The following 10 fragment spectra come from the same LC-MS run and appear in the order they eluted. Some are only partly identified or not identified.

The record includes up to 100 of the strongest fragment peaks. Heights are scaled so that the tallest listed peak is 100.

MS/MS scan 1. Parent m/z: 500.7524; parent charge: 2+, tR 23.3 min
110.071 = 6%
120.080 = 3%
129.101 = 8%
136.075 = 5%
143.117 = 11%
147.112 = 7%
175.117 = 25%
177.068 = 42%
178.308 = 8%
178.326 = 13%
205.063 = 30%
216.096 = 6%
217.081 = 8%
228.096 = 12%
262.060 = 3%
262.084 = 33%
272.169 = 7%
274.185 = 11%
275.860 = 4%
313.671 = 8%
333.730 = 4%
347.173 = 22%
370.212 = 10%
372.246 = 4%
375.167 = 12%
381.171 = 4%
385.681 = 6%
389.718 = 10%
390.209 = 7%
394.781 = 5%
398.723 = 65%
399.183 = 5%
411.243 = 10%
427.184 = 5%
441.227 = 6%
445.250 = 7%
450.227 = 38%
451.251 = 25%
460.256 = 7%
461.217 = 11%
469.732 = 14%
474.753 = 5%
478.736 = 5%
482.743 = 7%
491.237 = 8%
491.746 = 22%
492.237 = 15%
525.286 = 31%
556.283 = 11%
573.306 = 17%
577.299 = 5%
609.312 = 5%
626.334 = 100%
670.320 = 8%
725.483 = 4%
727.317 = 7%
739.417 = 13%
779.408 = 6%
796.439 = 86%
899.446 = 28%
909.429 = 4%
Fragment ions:
175.117	y1 +R
274.185	y2 +V
411.243	y3 +H
525.286	y4 +N
626.334	y5 +T
313.671	y5²⁺
739.417	y6 +L
370.212	y6²⁺
796.439	y7 +G
398.723	y7²⁺
899.446	y8 +C
450.227	y8²⁺
205.063	b2 +TC
262.084	b3 +G
375.167	b4 +L
727.317	b7 +TNH
609.312	y5-NH3
779.408	y7-NH3
389.718	y7-H2O²⁺
390.209	y7-NH3²⁺
441.227	y8-H2O²⁺
177.068	a2
347.173	a4
491.746	p-H2O²⁺
492.237	p-NH3²⁺
216.096	int(TN)
110.071	imm H
Top candidate: TCGLTNHVR (almost certain, 99%)
Molecular formula: C40H69N15O13S
Monoisotopic mass: 999.4920 Da
Mass error: -1.7 ppm

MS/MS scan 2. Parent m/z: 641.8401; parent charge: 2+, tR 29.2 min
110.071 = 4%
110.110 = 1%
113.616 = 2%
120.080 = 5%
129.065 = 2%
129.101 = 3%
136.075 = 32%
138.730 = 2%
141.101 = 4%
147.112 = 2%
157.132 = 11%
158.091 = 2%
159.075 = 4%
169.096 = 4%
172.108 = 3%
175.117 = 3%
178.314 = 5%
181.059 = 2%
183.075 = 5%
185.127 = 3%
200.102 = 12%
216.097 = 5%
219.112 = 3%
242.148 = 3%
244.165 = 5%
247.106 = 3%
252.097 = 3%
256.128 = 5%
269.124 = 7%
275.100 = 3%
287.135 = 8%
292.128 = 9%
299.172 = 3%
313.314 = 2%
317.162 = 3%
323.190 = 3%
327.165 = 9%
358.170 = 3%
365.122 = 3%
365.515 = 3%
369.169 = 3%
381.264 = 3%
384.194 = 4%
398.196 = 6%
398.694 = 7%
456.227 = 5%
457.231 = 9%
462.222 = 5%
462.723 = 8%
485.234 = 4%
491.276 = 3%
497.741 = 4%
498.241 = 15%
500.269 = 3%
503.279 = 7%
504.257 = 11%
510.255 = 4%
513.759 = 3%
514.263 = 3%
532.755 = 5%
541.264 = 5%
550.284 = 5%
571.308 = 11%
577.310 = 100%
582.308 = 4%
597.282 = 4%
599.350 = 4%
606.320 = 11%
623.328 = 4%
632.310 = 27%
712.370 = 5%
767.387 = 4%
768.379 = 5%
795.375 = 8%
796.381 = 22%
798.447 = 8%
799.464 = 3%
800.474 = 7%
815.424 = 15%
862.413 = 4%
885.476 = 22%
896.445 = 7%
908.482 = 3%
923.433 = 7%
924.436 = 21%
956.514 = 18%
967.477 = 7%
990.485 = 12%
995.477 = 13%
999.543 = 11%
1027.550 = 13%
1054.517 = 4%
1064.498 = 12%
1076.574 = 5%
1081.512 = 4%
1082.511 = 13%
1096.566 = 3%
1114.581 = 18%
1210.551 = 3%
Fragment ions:
571.308	y6
798.447	y8 +AR
885.476	y9 +S
956.514	y10 +A
1027.550	y11 +A
1114.581	y12 +S
606.320	y13²⁺ +P
169.096	b2 +AP
256.128	b3 +S
327.165	b4 +A
485.234	b6 +AS
712.370	b8 +AR
503.279	b11²⁺ +PPV
1076.574	b12 +A
582.308	b13²⁺ +S
1096.566	y12-H2O
141.101	a2
299.172	a4
Top candidate: APSAASARPPVAST (almost certain, 99%)
Molecular formula: C54H91N17O19
Monoisotopic mass: 1281.6677 Da
Mass error: -1.6 ppm
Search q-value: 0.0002

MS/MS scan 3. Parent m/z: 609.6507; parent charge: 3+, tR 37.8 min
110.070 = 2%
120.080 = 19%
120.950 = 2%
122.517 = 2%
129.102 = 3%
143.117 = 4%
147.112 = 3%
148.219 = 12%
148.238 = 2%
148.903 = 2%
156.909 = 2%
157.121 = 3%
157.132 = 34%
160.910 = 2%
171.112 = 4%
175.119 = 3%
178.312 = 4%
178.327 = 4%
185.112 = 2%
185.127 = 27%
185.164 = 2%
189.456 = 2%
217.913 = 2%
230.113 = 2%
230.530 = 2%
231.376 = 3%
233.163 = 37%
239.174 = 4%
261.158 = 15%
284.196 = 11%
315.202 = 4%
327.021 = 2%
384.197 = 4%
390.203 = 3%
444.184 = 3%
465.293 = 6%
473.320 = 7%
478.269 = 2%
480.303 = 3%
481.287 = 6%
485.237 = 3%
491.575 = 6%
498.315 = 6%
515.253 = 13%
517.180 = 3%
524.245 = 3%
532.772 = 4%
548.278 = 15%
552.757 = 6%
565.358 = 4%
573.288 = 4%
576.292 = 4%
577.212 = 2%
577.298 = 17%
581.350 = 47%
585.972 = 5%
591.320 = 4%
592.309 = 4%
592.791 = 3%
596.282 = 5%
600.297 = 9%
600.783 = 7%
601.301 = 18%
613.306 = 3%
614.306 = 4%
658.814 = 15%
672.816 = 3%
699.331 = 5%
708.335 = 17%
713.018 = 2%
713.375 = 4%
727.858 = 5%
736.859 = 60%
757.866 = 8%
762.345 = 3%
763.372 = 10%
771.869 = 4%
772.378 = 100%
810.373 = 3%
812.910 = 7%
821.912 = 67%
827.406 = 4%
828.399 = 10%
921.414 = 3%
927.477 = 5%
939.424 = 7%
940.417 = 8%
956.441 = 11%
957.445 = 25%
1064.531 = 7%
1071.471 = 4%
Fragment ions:
147.112	y1 +K
473.320	y4 +GIR
927.477	y7 +W[Oxidation]HD
1064.531	y8 +H
532.772	y8²⁺
601.301	y9²⁺ +H
658.814	y10²⁺ +D
736.859	y12²⁺ +GV
772.378	y13²⁺ +A
515.253	y13³⁺
821.912	y14²⁺ +V
548.278	y14³⁺
585.972	y15³⁺ +L
185.127	b2 +AL
284.196	b3 +V
129.102	y1-H2O
592.791	y9-NH3²⁺
727.858	y12-H2O²⁺
763.372	y13-H2O²⁺
812.910	y14-H2O²⁺
157.132	a2
143.117	int(VA-CO)
171.112	int(VA)
110.070	imm H
Top candidate: ALVAGVDHHW[Oxidation]HDGIRK (about even, 40%) / ALVAGVDHHWH[Oxidation]DGIRK (less likely, 30%)

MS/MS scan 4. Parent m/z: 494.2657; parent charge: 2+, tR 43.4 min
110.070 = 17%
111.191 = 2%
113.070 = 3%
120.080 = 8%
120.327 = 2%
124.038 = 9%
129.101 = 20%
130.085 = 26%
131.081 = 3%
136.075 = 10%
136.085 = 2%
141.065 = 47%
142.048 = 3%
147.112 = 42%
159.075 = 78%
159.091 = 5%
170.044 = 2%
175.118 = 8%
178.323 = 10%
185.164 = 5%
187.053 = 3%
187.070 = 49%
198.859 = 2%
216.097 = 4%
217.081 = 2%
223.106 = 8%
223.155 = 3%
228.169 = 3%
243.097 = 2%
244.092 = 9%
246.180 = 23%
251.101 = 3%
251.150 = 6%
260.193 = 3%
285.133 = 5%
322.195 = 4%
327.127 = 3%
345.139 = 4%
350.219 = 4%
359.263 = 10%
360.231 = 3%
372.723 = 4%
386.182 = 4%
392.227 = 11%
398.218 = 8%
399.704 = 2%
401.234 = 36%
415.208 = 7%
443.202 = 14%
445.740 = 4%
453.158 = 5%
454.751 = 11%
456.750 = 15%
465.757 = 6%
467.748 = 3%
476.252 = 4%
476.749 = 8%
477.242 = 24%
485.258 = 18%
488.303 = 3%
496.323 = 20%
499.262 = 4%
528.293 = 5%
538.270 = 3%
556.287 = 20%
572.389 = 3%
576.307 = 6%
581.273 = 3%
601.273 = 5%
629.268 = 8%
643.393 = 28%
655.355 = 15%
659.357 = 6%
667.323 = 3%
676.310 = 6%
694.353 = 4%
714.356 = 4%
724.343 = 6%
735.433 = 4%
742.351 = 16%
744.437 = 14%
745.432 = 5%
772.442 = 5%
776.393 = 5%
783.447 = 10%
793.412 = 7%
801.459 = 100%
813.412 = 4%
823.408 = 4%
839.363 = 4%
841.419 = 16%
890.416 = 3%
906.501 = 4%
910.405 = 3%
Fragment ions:
147.112	y1 +K
246.180	y2 +V
359.263	y3 +I
496.323	y4 +H
643.393	y5 +F
322.195	y5²⁺
744.437	y6 +T
372.723	y6²⁺
801.459	y7 +G
401.234	y7²⁺
465.757	y8²⁺ +E
187.070	b2 +GE
244.092	b3 +G
345.139	b4 +T
629.268	b6 +FH
742.351	b7 +I
841.419	b8 +V
129.101	y1-H2O
130.085	y1-NH3
228.169	y2-H2O
783.447	y7-H2O
392.227	y7-H2O²⁺
456.750	y8-H2O²⁺
327.127	b4-H2O
724.343	b7-H2O
823.408	b8-H2O
159.075	a2
216.097	a3
601.273	a6
714.356	a7
485.258	p-H2O²⁺
223.155	int(HI-CO)
251.150	int(HI)
285.133	int(FH)
350.219	int(HIV)
386.182	int(TFH)
398.218	int(FHI)
443.202	int(GTFH)
499.262	int(TFHI)
110.070	imm H
120.080	imm F
Top candidate: GEGTFHIVK (almost certain, 99%)
Molecular formula: C45H70N12O13
Monoisotopic mass: 986.5185 Da
Mass error: -1.7 ppm
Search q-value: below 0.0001
From protein: BY PROTMAP: gi|472584345|gb|EMS21939.1| prenylcysteine oxidase [Rhodosporidium toruloides NP11] gi|647395322|emb|CDR36643.1| RHTO0S02e04918g1_1 [Rhodosporidium toruloides] (FGENESH: predicted gene_8.341, A0A0K3CJD9)

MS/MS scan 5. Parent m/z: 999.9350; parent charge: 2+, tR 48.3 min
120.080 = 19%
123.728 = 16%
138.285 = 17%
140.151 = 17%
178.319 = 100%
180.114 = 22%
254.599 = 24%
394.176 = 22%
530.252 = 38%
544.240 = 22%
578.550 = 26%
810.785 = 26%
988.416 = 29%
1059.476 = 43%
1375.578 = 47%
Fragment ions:
530.252	y4
988.416	y8
1059.476	y9 +A
1375.578	y13
120.080	imm F
Top candidate: SFFGGGAGTSAAAEEEPEER (about even, 60%)

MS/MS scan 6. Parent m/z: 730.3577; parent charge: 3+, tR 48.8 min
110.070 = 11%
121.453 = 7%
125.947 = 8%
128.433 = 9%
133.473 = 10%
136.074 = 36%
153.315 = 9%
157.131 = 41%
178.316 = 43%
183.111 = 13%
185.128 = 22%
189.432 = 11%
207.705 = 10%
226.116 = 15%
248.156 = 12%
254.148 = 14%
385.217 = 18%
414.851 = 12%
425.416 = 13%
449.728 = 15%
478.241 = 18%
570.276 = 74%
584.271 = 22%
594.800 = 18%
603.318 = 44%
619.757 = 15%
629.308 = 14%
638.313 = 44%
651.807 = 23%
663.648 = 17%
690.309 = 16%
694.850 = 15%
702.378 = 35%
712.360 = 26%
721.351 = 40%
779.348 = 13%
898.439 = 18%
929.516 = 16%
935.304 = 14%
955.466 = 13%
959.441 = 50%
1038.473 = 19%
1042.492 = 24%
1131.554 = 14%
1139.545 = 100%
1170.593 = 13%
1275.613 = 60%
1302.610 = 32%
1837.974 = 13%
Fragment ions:
898.439	y8
449.728	y8²⁺
955.466	y9 +G
478.241	y9²⁺
1042.492	y10 +S
1139.545	y11 +P
570.276	y11²⁺
1302.610	y12 +Y
651.807	y12²⁺
959.441	y19²⁺
663.648	y20³⁺ +A
1038.473	y21²⁺ +S
183.111	b2-H2O
254.148	b3-H2O
226.116	int(GPA)
110.070	imm H
136.074	imm Y
Top candidate: ISAPSSSASVYPSGPAFEAHAR (highly likely, 90%)
Molecular formula: C96H145N27O32
Monoisotopic mass: 2188.0549 Da
Mass error: -1.7 ppm
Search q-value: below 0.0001

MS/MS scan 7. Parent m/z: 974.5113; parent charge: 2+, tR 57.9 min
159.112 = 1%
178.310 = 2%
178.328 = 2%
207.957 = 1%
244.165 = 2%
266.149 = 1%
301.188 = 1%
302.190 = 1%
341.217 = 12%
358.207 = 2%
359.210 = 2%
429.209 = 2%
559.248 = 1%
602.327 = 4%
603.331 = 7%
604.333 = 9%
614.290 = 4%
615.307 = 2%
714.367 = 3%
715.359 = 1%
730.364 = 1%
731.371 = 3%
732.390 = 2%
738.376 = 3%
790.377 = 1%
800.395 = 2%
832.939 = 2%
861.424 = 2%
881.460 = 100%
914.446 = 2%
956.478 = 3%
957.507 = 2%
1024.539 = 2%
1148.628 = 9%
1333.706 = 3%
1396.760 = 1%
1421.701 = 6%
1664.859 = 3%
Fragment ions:
244.165	y2 +PK
341.217	y3 +P
738.376	y8
1148.628	y12
1333.706	y14 +GQ
1664.859	y17 +PAY
832.939	y17²⁺
881.460	y18²⁺ +P
615.307	b6
800.395	b8 +GQ
266.149	b3-H2O
159.112	a2
429.209	int(PPAY)
614.290	int(PPAYGQ)
Top candidate: SVPPAYGQPSLLGPGGEPPK (highly likely, 90%)
Molecular formula: C89H138N22O27
Monoisotopic mass: 1947.0102 Da
Mass error: -1.1 ppm
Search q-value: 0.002

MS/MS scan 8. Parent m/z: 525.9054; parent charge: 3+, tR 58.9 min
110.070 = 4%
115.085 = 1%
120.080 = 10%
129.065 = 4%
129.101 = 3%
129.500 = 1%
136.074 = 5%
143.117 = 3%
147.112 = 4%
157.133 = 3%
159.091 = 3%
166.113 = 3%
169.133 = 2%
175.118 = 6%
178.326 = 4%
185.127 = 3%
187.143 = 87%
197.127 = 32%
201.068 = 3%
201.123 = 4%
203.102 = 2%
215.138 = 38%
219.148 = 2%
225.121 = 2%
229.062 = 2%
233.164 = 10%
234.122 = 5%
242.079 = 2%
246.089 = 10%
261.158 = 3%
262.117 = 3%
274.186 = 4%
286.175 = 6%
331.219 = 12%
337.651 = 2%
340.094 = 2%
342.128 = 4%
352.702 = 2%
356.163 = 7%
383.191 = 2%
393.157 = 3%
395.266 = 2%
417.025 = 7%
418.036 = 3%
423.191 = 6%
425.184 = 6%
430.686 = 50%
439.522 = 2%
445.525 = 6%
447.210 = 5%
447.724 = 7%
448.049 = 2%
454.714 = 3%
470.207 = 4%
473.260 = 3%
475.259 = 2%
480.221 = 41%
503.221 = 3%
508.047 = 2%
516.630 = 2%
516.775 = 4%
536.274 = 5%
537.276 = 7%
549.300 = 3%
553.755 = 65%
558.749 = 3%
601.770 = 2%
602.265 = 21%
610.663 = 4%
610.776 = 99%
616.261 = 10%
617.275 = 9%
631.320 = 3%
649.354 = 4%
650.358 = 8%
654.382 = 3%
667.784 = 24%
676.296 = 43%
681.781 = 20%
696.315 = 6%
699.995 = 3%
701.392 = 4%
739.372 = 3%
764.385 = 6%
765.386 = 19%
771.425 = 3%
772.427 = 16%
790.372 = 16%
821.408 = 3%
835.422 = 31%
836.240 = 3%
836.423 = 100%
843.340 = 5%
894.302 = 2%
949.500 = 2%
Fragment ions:
175.118	y1 +R
331.219	y2 +R
166.113	y2²⁺
337.651	y4²⁺ +C[Nethylmaleimide]D
430.686	y6²⁺ +GE
480.221	y7²⁺ +V
553.755	y8²⁺ +F
610.776	y9²⁺ +N
676.296	y10²⁺ +M
225.121	b2 +[Glu->pyro-Glu]-EI
356.163	b3 +M
470.207	b4 +N
617.275	b5 +F
843.340	y6-NH3
601.770	y9-H2O²⁺
602.265	y9-NH3²⁺
667.784	y10-NH3²⁺
197.127	a2
234.122	int(NF-CO)
246.089	int(MN)
262.117	int(NF)
393.157	int(MNF)
120.080	imm F
Top candidate: [Glu->pyro-Glu]-EIMNFVGEC[Nethylmaleimide]DRR (more likely than not, 75%)

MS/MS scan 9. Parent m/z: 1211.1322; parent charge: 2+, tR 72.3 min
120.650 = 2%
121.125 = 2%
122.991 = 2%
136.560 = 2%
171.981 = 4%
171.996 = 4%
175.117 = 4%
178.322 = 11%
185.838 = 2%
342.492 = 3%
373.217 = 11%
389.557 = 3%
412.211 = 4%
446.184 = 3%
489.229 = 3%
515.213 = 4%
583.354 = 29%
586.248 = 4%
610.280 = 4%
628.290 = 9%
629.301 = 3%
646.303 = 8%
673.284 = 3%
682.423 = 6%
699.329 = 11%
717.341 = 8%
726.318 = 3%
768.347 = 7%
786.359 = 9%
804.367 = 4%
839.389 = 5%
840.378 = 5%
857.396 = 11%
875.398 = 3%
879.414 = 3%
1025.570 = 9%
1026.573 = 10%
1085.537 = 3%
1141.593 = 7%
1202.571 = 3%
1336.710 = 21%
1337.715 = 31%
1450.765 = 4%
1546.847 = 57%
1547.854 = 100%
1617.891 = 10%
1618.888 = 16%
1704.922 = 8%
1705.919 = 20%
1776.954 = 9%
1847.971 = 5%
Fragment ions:
175.117	y1 +R
373.217	y3 +PT
583.354	y5 +PL
682.423	y6 +V
1025.570	y11
1336.710	y14 +PVD
1546.847	y16 +PL
1617.891	y17 +A
1704.922	y18 +S
646.303	b7
717.341	b8 +A
804.367	b9 +S
875.398	b10 +A
1085.537	b12 +PL
628.290	b7-H2O
699.329	b8-H2O
786.359	b9-H2O
857.396	b10-H2O
1026.573	y11 isotope
1337.715	y14 isotope
1547.854	y16 isotope
1618.888	y17 isotope
Top candidate: SAIDTSAASAPLPVDGASGAVPLPTR (highly likely, 90%)
Molecular formula: C104H173N29O37
Monoisotopic mass: 2420.2547 Da
Mass error: -2.0 ppm
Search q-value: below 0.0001

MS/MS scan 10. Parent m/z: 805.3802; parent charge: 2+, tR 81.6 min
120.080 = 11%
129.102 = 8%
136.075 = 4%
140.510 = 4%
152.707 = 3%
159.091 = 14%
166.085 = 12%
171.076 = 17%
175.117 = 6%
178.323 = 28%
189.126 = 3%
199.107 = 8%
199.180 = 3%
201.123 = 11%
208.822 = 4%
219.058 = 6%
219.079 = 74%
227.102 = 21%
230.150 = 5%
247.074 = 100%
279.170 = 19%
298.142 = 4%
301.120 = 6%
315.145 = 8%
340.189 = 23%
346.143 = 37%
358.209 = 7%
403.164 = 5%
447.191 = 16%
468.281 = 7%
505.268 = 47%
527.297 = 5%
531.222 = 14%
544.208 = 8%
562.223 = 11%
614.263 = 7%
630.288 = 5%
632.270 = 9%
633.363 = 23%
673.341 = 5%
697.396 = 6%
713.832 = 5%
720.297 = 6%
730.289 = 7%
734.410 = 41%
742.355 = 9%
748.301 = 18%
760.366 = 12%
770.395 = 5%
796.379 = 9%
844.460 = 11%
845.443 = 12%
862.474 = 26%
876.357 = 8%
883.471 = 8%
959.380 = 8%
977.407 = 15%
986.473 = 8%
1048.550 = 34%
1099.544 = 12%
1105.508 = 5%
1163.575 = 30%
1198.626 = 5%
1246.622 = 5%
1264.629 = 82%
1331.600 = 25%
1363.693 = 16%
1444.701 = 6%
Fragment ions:
166.085	y1 +F
279.170	y2 +L
505.268	y4 +PE
633.363	y5 +K
734.410	y6 +T
862.474	y7 +Q
1048.550	y8 +W
1163.575	y9 +D
1264.629	y10 +T
1363.693	y11 +V
247.074	b2 +DM
346.143	b3 +V
447.191	b4 +T
562.223	b5 +D
748.301	b6 +W
876.357	b7 +Q
977.407	b8 +T
1105.508	b9 +K
1331.600	b11 +PE
1444.701	b12 +L
844.460	y7-H2O
845.443	y7-NH3
1246.622	y10-H2O
673.341	y11-H2O²⁺
544.208	b5-H2O
730.289	b6-H2O
959.380	b8-H2O
713.832	b12-H2O²⁺
219.079	a2
796.379	p-H2O²⁺
199.107	int(PE-CO)
201.123	int(VT)
227.102	int(PE)
230.150	int(TK)
315.145	int(WQ)
340.189	int(PEL)
358.209	int(QTK)
403.164	int(TDW)
468.281	int(KPEL)
531.222	int(TDWQ)
120.080	imm F
159.091	imm W
Top candidate: DMVTDWQTKPELF (almost certain, 99%)
Molecular formula: C73H108N16O23S
Monoisotopic mass: 1608.7494 Da
Mass error: -2.2 ppm
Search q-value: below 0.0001

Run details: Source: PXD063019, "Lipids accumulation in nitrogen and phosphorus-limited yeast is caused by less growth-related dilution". Organisms in this study: Yarrowia lipolytica and Rhodotorula toruloides. Sample conditions: strain: IFO0880; material: cells; method: label-free data-dependent acquisition, Orbitrap Fusion Lumos. Peptides were generated by digestion with trypsin. The data were collected using HCD fragmentation.